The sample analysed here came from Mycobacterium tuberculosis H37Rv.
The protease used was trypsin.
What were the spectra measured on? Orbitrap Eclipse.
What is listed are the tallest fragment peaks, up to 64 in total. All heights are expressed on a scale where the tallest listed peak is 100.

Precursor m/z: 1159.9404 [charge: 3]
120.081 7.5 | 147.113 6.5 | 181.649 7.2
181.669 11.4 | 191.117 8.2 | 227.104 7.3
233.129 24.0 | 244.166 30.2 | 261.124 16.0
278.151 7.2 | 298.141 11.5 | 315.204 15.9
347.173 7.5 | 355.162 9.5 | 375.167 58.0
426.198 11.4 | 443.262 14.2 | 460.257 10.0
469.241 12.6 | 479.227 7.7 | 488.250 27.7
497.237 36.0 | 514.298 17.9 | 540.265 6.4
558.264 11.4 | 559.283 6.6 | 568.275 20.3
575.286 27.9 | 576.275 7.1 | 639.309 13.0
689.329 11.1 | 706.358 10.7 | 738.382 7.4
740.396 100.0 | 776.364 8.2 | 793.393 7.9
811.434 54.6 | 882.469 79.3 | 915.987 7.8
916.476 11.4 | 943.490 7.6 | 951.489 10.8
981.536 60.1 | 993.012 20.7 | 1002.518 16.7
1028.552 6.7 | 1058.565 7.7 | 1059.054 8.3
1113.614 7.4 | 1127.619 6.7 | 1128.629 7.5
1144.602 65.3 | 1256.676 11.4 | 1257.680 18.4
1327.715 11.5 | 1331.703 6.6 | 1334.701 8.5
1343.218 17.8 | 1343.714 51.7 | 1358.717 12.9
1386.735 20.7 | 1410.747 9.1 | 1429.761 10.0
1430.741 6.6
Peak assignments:
imm. F	120.081
y1	147.113
a2	191.117
int PE	227.104
int PY-CO	233.129
y2	244.166
int PY	261.124
int APE	298.141
y3	315.204
int PEAG	355.162
int PYN	375.167
int PEAGA	426.198
y5	443.262
b4	479.227
int PYNL	488.250
int PEAGAA	497.237
y6	514.298
int PYNLS	575.286
b6-NH3	689.329
b6	706.358
y8	740.396
b7-NH3	776.364
b7	793.393
y9	811.434
y10	882.469
b17-H2O 2+	915.987
b17-NH3 2+	916.476
b18-H2O 2+	951.489
y11	981.536
y12	1144.602
y13	1257.680
b12	1331.703
y27-NH3 2+	1334.701
y27 2+	1343.218
y27 2+ iso1	1343.714
y14	1358.717
y28 2+	1386.735
b13-H2O	1410.747
y15	1429.761
Call: FAPYNLSPTAIRPSYGLAEATLYVAAPEAGAAPK
Reliability: confident
Modified residues: none; Monoisotopic mass: 3476.7980 Da; Precursor error: +0.4 ppm; Bond coverage: 17 of 33; From protein: Long-chain-fatty-acid--AMP ligase FadD26 (fadD26, P9WQ43); Location: 315-348